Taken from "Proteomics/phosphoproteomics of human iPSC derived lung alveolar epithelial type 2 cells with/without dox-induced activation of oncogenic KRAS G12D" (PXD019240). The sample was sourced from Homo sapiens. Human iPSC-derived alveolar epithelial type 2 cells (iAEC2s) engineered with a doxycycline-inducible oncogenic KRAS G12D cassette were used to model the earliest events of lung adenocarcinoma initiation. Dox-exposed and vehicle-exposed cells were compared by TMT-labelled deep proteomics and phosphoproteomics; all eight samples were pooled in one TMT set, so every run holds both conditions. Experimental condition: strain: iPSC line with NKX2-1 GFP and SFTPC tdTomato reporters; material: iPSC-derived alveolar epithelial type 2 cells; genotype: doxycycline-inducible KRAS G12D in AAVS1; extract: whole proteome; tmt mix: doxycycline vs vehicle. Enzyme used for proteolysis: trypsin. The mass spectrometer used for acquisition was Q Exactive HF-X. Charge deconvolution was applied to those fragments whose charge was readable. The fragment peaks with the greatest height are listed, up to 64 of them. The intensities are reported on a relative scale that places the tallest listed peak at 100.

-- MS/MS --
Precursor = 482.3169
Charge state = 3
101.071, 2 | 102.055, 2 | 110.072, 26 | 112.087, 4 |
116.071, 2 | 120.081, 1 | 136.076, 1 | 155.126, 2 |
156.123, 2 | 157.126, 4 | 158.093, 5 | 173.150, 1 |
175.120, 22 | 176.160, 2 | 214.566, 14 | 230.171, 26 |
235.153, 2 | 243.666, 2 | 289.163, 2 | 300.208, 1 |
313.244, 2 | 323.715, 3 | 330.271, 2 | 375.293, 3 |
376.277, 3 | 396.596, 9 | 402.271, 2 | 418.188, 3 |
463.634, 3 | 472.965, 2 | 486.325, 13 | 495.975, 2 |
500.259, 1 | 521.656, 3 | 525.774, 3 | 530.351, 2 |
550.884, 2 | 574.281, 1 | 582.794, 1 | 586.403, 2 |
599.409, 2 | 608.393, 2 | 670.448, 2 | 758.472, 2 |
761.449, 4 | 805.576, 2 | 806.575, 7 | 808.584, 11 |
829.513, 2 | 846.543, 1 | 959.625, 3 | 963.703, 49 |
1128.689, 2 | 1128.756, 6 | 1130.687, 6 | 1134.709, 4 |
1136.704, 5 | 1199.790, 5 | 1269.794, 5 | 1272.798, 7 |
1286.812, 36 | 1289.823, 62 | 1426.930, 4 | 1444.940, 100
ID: K[+229.1629]QLATK[+229.1629]AAR
Reliability: 60%
Lower-ranked matches: [+229.1629]-KQLATK[+229.1629]AAR [20%]
The site of the modification is ambiguous.
Annotated peaks (best match): 1444.940 [parent+], 230.171 [intact tag], 175.120 [y1+], 486.325 [b2+], 1128.756 [b6+], 158.093 [y1-NH3+], 1199.790 [b7+], 112.087 [immonium R-NH3], 959.625 [y7+], 829.513 [y6-NH3+], 330.271 [a1+], 243.666 [b2++], 235.153 [b2-NH3++], 758.472 [y5-NH3+], 101.071 [immonium Q], 599.409 [b3+], 670.448 [b4+], 300.208 [b3++], 846.543 [y6+]